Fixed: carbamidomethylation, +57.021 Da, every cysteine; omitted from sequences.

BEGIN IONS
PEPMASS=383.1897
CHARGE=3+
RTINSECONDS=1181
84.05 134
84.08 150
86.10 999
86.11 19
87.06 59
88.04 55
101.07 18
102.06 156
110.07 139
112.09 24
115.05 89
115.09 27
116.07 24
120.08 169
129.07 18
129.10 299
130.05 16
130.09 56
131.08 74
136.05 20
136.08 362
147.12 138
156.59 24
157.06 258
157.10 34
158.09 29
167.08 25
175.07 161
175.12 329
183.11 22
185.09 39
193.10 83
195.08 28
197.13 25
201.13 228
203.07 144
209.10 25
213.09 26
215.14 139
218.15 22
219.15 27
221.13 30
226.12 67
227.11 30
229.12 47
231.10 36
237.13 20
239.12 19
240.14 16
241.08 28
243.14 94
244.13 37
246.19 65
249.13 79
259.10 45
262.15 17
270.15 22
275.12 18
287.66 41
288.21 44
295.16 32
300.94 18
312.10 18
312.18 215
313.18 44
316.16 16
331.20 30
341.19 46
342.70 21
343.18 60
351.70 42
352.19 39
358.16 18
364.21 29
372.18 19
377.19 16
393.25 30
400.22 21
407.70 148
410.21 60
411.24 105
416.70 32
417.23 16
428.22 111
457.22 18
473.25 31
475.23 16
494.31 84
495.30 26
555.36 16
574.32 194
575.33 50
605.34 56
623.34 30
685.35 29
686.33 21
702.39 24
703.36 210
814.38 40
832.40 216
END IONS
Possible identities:
1. SDIEEYVHR | secure, 99%
Modifications: none | Matched intensity: 58% | Bonds covered: 6 of 8 | Observed mass: 1146.547 Da | Order not fixed by the main ion series: S1-D2, Y6-V7
Fragment annotation:
84.05: imm(E-H2O)
86.10: imm(L/I)
88.04: imm(D)
102.06: imm(E)
110.07: imm(H)
112.09: imm(R-NH3)
136.08: imm(Y)
156.59: y2++
158.09: y1-NH3+
175.07: a2+
175.12: y1+
201.13: int DI-CO
203.07: b2+
215.14: int IE-CO
229.12: int DI
231.10: int EE-CO
241.08: int EE-H2O
243.14: int IE
259.10: int EE
287.66: y4++
295.16: y2-NH3+
312.18: y2+
316.16: b3+
343.18: y5-H2O++
372.18: int IEE
377.19: precursor-H2O+++
407.70: y6-H2O++
416.70: y6++
473.25: y7++
574.32: y4+
685.35: y5-H2O+
686.33: y5-NH3+
703.36: y5+
832.40: y6+

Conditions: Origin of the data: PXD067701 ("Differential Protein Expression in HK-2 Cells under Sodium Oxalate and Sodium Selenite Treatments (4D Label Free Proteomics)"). The sample derives from Homo sapiens. Conditions of this sample: strain: HK-2; material: cells. The proteins were cleaved with trypsin. The instrument in this experiment was Q Exactive; ions were fragmented by HCD.